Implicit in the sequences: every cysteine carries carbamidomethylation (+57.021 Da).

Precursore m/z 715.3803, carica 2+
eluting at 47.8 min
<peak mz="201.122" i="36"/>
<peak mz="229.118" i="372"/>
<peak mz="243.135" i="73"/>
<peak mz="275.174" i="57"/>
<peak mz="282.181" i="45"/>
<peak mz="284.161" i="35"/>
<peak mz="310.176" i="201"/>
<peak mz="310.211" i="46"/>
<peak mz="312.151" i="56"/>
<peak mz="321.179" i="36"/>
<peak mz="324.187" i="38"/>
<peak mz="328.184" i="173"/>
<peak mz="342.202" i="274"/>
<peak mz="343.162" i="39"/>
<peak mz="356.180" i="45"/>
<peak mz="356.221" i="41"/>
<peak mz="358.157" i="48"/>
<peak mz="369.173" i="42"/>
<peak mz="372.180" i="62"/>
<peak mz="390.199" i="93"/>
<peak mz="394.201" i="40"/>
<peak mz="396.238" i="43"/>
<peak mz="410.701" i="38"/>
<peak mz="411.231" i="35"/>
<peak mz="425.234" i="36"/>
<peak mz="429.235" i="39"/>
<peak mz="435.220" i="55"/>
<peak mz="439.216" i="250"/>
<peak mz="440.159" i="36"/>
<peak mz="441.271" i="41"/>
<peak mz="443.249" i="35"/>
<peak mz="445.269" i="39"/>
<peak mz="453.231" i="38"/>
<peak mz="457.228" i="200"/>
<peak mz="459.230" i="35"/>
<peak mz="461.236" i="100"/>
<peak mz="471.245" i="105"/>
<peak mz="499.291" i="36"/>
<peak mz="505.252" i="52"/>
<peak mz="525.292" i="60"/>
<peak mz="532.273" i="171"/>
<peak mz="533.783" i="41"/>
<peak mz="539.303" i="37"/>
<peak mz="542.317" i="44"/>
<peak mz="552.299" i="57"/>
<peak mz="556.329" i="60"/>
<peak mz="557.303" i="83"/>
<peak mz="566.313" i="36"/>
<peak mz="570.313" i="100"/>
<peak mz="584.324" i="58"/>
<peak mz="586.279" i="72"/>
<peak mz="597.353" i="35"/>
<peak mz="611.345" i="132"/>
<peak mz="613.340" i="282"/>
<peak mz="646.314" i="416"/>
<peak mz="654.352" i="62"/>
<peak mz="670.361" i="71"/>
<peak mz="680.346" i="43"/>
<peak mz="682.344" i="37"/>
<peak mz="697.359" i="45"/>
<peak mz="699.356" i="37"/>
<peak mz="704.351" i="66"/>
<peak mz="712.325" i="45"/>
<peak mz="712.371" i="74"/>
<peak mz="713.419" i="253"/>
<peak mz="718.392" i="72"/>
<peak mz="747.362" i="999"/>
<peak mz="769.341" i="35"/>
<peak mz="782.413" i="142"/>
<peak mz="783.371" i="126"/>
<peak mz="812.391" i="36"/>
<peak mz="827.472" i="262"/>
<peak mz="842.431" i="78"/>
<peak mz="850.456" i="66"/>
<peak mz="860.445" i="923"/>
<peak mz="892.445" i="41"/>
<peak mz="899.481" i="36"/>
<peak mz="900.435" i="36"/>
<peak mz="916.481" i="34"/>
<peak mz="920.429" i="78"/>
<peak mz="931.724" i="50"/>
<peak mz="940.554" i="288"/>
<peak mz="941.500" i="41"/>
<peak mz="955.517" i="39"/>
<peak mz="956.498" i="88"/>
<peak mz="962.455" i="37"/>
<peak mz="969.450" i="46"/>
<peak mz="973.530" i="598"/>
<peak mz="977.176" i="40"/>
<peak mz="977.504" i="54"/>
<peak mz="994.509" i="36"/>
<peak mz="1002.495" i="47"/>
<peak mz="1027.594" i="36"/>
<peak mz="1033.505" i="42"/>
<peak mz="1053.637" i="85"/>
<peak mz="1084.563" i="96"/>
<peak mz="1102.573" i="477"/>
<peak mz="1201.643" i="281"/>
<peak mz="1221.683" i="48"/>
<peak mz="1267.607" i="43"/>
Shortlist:
#1 EVVELLTNAADGAK, firm, 99%
Molecular formula: C61H104N16O23
Precursor error: +0.0 ppm
Backbone bonds with an ion: 10 of 13
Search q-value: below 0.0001
Stretches of unproven order: E1-V2, G12-K14
Fragment ions:
a2: 201.12
b2: 229.12
int. EL: 243.14
y3: 275.17
b3-18: 310.18
b3: 328.18
int. VEL: 342.20
y4: 390.20
a4: 429.24
b4-18: 439.22
int. VVEL: 441.27
b4: 457.23
y5: 461.24
y6: 532.27
a5: 542.32
b5-18: 552.30
b5: 570.31
y7: 646.31
y8: 747.36
y9-18: 842.43
y9: 860.45
y10-18: 955.52
y10-17: 956.50
y10: 973.53
y11-18: 1084.56
y11: 1102.57
y12: 1201.64

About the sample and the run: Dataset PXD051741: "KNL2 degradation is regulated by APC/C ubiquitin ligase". Species sampled: Arabidopsis thaliana. Experimental condition: extract: IgG bead affinity purification, in-gel tryptic digest. Protease: trypsin. Mass spectrometer used: maXis.